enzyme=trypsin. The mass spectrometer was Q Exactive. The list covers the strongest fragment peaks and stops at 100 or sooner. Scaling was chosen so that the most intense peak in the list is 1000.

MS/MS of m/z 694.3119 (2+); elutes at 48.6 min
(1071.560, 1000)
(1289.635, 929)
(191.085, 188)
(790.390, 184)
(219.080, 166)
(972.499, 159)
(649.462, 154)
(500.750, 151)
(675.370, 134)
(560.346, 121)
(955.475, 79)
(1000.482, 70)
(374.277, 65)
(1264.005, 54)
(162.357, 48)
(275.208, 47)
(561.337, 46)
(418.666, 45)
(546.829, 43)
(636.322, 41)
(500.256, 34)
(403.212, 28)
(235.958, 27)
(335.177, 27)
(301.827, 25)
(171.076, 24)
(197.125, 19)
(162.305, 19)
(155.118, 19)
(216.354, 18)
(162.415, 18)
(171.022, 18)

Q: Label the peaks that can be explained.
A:
- a2, 191.085
- b2, 219.080
- y2, 275.208
- y3, 374.277
- b5-98, 500.256
- y5, 560.346
- y6, 675.370
- y7, 790.390
- y9-98, 972.499
- y10-98, 1071.560

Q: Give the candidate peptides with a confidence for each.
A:
* SMVS[Phospho]LDDGEVKK - 0.99